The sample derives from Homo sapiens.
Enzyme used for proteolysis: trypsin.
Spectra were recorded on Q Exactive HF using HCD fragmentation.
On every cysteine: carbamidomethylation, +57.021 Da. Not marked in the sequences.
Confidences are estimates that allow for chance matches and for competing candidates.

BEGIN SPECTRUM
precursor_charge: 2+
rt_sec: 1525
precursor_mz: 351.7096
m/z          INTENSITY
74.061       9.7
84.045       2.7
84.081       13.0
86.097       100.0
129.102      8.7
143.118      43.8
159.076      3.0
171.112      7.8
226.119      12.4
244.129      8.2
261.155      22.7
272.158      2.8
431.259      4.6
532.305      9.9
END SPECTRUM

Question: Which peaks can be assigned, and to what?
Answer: {"261.16": "y2 +NK", "431.26": "y4 +GL", "532.31": "y5 +T", "171.11": "b2 +GL", "272.16": "b3 +T", "129.10": "y1-H2O", "244.13": "y2-NH3", "143.12": "a2", "159.08": "internal-TG", "74.06": "imm. T", "84.08": "imm. K-NH3", "86.10": "imm. L/I"}

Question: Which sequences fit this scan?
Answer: GLTGLNK
Chance of being right: 90%

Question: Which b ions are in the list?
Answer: b2 and b3.

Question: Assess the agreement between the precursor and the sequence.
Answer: The calculated m/z comes out at 351.7109, for an error of -3.6 ppm.

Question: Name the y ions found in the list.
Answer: y2, y4 and y5.

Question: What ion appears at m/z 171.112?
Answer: The peak at m/z 171.112 is b2: the first 2 residues (GL), charge 1+.